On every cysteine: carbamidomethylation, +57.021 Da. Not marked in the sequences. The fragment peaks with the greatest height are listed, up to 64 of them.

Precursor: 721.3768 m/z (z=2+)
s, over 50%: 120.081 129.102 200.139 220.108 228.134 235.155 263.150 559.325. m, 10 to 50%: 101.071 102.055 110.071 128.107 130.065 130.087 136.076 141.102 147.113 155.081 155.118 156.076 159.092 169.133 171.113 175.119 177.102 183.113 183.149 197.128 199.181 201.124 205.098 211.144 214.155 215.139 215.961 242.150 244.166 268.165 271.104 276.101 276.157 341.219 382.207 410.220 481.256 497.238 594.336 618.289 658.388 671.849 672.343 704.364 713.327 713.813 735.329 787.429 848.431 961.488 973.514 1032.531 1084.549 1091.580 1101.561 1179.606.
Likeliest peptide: (+26.02)-VHFALLGTWDEK (0.75)
Neutral mass: 1440.739 Da
Ions assigned:
* 120.081 = immonium F
* 235.155 = a2
* 129.102 = y1-H2O
* 263.150 = b2
* 110.071 = immonium H
* 1179.606 = y10
* 147.113 = y1
* 159.092 = immonium W
* 1032.531 = y9
* 848.431 = y7
* 481.256 = b4
* 961.488 = y8
* 410.220 = b3
* 102.055 = immonium E
* 130.087 = y1-NH3
* 735.329 = y6
* 276.157 = y2
* 594.336 = b5

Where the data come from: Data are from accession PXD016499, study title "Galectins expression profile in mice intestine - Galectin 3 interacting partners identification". The sample was taken from Mus musculus. The sample: strain: C57BL/6; material: jejunum enterocytes. The protein sample was treated with trypsin for digestion. Fragmentation | HCD.